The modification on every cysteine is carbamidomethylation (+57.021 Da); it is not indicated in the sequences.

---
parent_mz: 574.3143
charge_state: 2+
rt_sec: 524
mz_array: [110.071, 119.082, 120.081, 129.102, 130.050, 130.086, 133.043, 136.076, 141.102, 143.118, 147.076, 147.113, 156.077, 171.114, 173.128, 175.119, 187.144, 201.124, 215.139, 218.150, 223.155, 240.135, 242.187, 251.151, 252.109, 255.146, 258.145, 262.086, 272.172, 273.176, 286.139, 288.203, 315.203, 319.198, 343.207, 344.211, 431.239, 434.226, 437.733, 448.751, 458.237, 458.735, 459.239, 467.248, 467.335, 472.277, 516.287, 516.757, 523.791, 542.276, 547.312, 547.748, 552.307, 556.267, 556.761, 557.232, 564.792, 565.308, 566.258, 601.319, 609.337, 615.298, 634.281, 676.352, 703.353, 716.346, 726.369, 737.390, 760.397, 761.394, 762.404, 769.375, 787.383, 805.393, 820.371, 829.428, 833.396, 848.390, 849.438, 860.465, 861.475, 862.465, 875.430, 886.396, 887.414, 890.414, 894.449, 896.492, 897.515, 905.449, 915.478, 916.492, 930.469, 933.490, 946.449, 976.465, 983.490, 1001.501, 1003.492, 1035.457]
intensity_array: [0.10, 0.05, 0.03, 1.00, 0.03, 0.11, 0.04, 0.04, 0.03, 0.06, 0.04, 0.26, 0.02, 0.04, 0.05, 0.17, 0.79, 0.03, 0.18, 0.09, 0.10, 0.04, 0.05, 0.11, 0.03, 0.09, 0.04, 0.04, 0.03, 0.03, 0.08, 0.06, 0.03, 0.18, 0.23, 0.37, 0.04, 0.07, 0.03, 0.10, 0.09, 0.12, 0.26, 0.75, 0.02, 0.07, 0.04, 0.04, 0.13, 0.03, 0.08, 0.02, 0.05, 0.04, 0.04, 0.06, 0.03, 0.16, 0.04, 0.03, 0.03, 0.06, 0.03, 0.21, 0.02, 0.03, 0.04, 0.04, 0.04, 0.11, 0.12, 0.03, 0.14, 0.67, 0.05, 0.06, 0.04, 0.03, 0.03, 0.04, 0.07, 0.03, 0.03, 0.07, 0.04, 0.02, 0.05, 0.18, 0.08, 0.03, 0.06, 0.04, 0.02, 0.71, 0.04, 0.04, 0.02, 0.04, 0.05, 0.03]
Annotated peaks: 147.113 (y1), 218.150 (y2), 319.198 (y3), 434.226 (y4), 547.312 (y5), 676.352 (y6), 805.393 (y7), 933.490 (y8), 467.248 (y8^2+), 523.791 (y9^2+), 215.139 (b2), 472.277 (b4), 601.319 (b5), 829.428 (b7), 129.102 (y1-18), 130.086 (y1-17), 201.124 (y2-17), 787.383 (y7-18), 915.478 (y8-18), 458.735 (y8-17^2+), 187.144 (a2), 565.308 (precursor-18^2+), 240.135 (internal KE-18), 242.187 (internal LK), 258.145 (internal KE)
Top candidate: TLKEELDTAK
Reliability: 99%
Other possibilities: none
PTMs: none
Molecular formula: C49H86N12O19
Error: +0.7 ppm
Intensity explained: 58%
Cleavages seen: 9 of 9
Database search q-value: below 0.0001

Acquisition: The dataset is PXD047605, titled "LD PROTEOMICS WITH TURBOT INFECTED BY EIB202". Origin (species): Scophthalmus maximus. Sample details: material: liver lipid droplets; time: 48 hours post-injection; treatment: PBS injection (control). Enzyme: trypsin. Fragment spectra were generated by HCD and measured on Q Exactive HF.